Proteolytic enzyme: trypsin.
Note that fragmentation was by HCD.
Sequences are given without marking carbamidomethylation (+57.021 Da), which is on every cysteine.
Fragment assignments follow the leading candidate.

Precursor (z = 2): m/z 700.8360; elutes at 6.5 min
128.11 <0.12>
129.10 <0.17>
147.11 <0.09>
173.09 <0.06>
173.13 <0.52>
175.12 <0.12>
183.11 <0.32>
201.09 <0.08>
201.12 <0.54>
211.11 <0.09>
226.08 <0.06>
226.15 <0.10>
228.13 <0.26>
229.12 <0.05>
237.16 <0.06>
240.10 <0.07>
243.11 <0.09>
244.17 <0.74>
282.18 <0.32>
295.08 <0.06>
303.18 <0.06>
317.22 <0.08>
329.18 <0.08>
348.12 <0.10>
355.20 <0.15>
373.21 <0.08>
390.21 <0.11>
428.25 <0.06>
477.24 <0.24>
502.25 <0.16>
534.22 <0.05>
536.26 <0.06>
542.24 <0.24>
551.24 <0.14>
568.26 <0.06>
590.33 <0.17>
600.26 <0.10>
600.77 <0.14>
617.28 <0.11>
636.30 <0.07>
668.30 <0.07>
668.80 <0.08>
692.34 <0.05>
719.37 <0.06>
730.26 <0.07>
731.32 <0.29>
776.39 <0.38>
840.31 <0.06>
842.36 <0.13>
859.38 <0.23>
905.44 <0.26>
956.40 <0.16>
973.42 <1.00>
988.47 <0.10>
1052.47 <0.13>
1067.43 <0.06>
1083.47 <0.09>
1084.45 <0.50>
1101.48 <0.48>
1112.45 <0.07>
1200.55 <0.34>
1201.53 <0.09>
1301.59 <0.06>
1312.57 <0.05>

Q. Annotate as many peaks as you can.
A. y1 +K (147.11); y2 +P (244.17); y3 +E (373.21); y4 +E (502.25); y6 +ND (731.32); y7 +Q (859.38); y8 +N (973.42); y9 +Q (1101.48); y9++ (551.24); y10 +V (1200.55); y11 +T (1301.59); b2 +VT (201.12); b4 +VQ (428.25); y1-H2O (129.10); y2-H2O (226.15); y3-H2O (355.20); y5-NH3 (600.26); y7-NH3 (842.36); y8-NH3 (956.40); y9-H2O (1083.47); y9-NH3 (1084.45); y9-H2O++ (542.24); b2-H2O (183.11); b3-H2O (282.18); a2 (173.13); int VQ (228.13); int QN (243.11); int TVQ (329.18)

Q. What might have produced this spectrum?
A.
* VTVQNQNDEEPK [99%]

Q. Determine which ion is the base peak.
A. Ion y8 is the peak at m/z 973.42: the last 8 residues (NQNDEEPK), charge 1+.

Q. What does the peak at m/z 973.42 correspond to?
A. The signal at m/z 973.42 corresponds to y8, namely the last 8 residues (NQNDEEPK), charge 1+.

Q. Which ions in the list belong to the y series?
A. y1, y2, y3, y4, y6, y7, y8, y9, y10 and y11.